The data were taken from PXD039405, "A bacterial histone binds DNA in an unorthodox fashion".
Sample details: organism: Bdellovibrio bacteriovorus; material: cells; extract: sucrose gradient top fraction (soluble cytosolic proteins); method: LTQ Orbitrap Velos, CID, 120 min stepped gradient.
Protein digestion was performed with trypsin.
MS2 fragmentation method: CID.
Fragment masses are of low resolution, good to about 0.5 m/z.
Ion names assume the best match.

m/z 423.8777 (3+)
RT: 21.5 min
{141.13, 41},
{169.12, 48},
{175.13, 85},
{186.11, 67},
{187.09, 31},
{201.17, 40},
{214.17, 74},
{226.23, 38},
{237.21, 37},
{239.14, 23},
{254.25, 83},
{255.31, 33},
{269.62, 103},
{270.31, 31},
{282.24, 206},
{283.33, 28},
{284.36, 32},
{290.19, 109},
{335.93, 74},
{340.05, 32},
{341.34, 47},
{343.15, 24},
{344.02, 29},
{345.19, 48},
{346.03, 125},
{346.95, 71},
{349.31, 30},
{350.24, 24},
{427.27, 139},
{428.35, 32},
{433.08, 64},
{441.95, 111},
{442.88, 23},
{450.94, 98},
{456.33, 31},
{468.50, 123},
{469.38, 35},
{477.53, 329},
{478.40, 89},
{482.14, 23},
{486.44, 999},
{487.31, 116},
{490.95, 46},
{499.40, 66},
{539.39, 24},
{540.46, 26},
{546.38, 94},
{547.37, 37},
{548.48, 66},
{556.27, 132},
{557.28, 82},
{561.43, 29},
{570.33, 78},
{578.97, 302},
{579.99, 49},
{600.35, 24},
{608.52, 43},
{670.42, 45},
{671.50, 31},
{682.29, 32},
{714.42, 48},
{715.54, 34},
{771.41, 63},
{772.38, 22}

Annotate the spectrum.
175.13 [y1]; 290.19 [y2]; 427.27 [y3]; 556.27 [y4]; 670.42 [y5]; 771.41 [y6]; 450.94 [y7 2+]; 486.44 [y8 2+]; 578.97 [y9 2+]; 499.40 [b4]; 600.35 [b5]; 714.42 [b6]; 441.95 [y7-H2O 2+]; 477.53 [y8-H2O 2+]; 282.24 [b2-NH3]; 428.35 [y3 M+1]; 772.38 [y6 M+1]

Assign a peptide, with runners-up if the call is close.
LK(cam)AETNEHDR (prob. 90%)

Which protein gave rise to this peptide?
Uncharacterized protein (B9G79_05810, A0A1Z3N6P8, Bdellovibrio bacteriovorus), residues 105 to 114.

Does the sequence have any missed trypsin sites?
There are none.

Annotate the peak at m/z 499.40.
m/z 499.40 is due to b4, that is, the first 4 residues (LKAE), charge 1+.